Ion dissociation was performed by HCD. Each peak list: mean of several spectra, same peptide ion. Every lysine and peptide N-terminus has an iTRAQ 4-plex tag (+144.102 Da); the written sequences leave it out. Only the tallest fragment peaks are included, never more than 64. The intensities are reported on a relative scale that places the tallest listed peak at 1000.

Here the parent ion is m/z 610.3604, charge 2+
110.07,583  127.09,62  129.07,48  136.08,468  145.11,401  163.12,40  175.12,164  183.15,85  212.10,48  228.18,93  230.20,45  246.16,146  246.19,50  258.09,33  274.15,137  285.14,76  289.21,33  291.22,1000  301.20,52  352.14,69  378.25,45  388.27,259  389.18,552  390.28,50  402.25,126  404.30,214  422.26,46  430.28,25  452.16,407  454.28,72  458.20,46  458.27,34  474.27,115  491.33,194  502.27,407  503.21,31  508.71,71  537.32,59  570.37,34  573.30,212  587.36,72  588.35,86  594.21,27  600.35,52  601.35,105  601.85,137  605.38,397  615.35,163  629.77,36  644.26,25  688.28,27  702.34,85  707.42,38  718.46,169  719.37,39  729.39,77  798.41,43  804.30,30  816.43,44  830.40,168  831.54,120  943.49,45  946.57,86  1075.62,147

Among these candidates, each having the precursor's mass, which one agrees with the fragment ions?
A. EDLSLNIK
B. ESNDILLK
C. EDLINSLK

Selected: C, EDLINSLK.

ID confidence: almost certain, 99%
Peak identities: 145.11: cleaved tag, 246.16: a1, 274.15: b1, 291.22: y1, 389.18: b2, 404.30: y2, 474.27: a3, 491.33: y3, 502.27: b3, 587.36: y4-H2O, 588.35: y4-NH3, 601.35: p-H2O²⁺, 601.85: p-NH3²⁺, 605.38: y4, 615.35: b4, 718.46: y5, 729.39: b5, 798.41: b6-H2O, 816.43: b6, 831.54: y6, 946.57: y7